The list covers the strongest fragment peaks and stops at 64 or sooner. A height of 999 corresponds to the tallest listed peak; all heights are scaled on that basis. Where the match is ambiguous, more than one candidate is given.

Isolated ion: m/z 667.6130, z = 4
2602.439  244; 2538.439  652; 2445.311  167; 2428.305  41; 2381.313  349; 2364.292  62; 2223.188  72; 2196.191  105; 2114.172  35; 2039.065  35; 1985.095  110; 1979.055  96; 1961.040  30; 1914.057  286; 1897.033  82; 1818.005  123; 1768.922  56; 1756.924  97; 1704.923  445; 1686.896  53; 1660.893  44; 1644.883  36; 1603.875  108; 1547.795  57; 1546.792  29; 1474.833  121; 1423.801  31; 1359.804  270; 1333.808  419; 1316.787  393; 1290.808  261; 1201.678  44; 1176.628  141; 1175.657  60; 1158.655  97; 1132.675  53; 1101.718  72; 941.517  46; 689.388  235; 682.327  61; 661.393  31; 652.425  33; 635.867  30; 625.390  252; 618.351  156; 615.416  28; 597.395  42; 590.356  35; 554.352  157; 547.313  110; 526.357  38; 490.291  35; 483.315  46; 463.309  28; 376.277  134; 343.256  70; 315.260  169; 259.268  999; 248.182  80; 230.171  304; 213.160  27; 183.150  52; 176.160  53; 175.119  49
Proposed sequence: (tmt)-IM(ox)GAAPITEDEEK(tmt)EM(ox)K(tmt)R (90%)
PTMs: a TMT 6/10/11-plex tag on the N-terminus, oxidation on M2, a TMT 6/10/11-plex tag on K13, oxidation on M15 and a TMT 6/10/11-plex tag on K16; Formula: C105[13C]12H198N25[15N]3O37S2; Monoisotopic mass: 2666.4228 Da; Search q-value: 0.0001; Protein: Chorismate synthase (aroC, P31104); Position in protein: 87-103; Taxon: Bacillus subtilis; Observed mass: 2666.423 Da
Peaks accounted for: 175.119 y1, 1423.801 y7, 1768.922 y10, 1979.055 y12, 343.256 b1, 490.291 b2, 547.313 b3, 618.351 b4, 689.388 b5, 615.416 y3-CH4SO, 1101.718 y5-CH4SO, 1359.804 y7-CH4SO, 1474.833 y8-CH4SO, 1603.875 y9-CH4SO, 1704.923 y10-CH4SO, 1818.005 y11-CH4SO, 1961.040 y12-H2O, 483.315 b3-CH4SO, 554.352 b4-CH4SO, 625.390 b5-CH4SO, 315.260 a1, 590.356 a4, 661.393 a5, 230.171 tag ion

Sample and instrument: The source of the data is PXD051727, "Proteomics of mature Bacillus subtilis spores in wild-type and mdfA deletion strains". Biological source: Bacillus subtilis PY79. Peptides were produced with trypsin as the protease. Measurements were performed with Orbitrap Fusion as the instrument.